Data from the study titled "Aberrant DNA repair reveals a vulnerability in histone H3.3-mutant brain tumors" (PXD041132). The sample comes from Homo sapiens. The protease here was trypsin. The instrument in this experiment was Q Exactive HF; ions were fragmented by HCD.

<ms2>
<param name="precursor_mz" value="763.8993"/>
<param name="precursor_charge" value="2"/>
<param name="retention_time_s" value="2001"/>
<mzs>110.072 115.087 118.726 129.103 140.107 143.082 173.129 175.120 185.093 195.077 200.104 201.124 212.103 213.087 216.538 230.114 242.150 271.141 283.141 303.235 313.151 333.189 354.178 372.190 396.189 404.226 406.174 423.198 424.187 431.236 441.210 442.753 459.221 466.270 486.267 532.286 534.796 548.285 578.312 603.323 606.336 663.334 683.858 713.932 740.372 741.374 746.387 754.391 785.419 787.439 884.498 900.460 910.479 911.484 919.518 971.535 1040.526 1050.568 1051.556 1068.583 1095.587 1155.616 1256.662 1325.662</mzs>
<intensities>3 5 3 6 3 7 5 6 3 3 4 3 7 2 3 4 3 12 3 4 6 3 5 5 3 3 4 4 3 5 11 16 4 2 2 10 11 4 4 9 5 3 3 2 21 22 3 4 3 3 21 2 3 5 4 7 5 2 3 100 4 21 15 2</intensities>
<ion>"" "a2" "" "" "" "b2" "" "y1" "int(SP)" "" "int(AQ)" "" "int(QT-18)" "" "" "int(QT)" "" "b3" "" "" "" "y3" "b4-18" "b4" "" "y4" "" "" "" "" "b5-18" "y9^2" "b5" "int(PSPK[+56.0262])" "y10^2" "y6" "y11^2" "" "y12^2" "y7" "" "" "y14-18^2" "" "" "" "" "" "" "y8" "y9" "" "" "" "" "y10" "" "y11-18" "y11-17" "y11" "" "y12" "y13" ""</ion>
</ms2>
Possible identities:
  AAQTSPSPK[+56.0262]AGAATGR, probability 90%
Modified residues: propionylation on K9 | Molecular formula: C63H107N21O23 | Backbone bonds with an ion: 12 of 15 | Source protein: ATP synthase F(1) complex subunit beta, mitochondrial (ATP5F1B, P06576) | Species: Homo sapiens | Neutral mass: 1525.784 Da | Termini: one end was not made by the enzyme | Order not shown by the fragments: G11-A12, T14-G15